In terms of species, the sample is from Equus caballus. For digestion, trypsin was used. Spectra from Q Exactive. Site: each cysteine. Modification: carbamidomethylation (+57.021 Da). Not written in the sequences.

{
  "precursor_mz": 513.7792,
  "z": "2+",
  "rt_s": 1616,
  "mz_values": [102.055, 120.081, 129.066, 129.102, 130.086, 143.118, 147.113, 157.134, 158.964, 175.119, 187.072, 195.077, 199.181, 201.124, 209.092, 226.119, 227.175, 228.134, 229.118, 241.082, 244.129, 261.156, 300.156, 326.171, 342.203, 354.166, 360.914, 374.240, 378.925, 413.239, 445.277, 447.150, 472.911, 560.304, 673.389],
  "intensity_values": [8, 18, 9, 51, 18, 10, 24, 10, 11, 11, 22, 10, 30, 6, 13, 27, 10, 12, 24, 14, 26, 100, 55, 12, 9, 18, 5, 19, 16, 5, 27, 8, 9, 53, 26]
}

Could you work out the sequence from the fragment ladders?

Precursor at m/z 513.7792 and 2+, hence neutral mass 1025.544 Da.

y series, read from the C-terminus, beginning at water plus a proton (19.018):
y1 147.113: +128.095 = K
y2 261.156: +114.043 = N
y3 374.240: +113.084 = L/I
y4 445.277: +71.037 = A
y5 560.304: +115.027 = D
y6 673.389: +113.085 = L/I
Whole peptide (MH+) minus the last y ion: 353.16 = a gap, left open

The b ladder begins at 1.007 (a proton) and is read from the N-terminus:
b? 241.082: +240.075 = a gap, left open
b? 354.166: +113.084 = L/I

From these steps alone: [240.075 Da]LLDALNK. Any L could be I.

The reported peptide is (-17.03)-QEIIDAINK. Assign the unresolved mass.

- (-17.03)-QE: calculated 240.075, observed 240.075
The whole peptide comes to 1025.539 Da, against 1025.544 measured.

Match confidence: 99%
Annotated peaks: 102.06 Imm-E; 129.10 y1-H2O; 130.09 y1-NH3; 147.11 y1; 187.07 int(DA); 199.18 int(II-CO); 201.12 int(ID-CO); 227.18 int(II); 228.13 int(IN); 229.12 int(ID); 241.08 b2; 244.13 y2-NH3; 261.16 y2; 300.16 int(IDA); 326.17 a3; 342.20 int(IID); 354.17 b3; 374.24 y3; 413.24 int(IIDA); 445.28 y4; 560.30 y5; 673.39 y6